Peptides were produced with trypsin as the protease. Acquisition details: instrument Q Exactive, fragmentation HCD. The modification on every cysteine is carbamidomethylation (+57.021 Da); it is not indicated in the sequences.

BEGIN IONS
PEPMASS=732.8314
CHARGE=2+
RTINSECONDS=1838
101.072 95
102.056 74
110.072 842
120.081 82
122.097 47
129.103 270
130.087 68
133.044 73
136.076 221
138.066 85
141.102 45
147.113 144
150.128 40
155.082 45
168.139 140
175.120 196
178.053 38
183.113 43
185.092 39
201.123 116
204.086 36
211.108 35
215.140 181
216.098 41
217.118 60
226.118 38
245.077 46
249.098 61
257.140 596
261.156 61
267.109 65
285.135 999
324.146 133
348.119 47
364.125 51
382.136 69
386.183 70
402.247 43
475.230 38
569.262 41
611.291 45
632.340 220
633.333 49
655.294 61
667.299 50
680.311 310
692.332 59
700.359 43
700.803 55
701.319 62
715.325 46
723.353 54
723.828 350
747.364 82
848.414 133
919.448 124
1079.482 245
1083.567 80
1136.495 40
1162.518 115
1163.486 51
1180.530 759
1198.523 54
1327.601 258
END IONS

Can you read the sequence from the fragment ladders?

Neutral mass 1463.648 Da (precursor m/z 732.8314, 2+).

For the y series, read from the C-terminus and start from water plus a proton (19.018):
y1 175.120: +156.102 = R
y3 402.247: +227.127 = a gap that may be A + R, or L/I + N, or Q + V (this step gives no order)
y5 632.340: +230.093 = a gap that may be E + T, or M + V (this step gives no order)
y6 747.364: +115.024 = D
y7 848.414: +101.050 = T
y8 919.448: +71.034 = A
y9 1079.482: +160.034 = C(+57.02)
y10 1180.530: +101.048 = T
y11 1327.601: +147.071 = F
From the last y ion up to MH+: 137.05 = H

Stepping through the b ions from the N-terminus, beginning from a proton (1.007):
b2 285.135: +284.128 = a gap that may be F + H (this step gives no order)
b3 386.183: +101.048 = T

That gives HFTCATD<230.093><227.127>R; these steps do not settle the rest.

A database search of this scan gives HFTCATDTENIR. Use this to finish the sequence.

230.093: TE, 230.090 by calculation
227.127: NI, 227.127 by calculation
Total: 1463.646 Da calculated, 1463.648 Da from the precursor.

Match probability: 0.99
Fragment ions: y1 (175.120) | y3 (402.247) | y5 (632.340) | y6 (747.364) | y7 (848.414) | y8 (919.448) | y9 (1079.482) | y10 (1180.530) | y11 (1327.601) | b2 (285.135) | b3 (386.183) | y10-H2O (1162.518) | y11-H2O++ (655.294) | a2 (257.140) | p-H2O++ (723.828) | imm(E) (102.056) | imm(H) (110.072) | imm(F) (120.081) | imm(C(cam)) (133.044)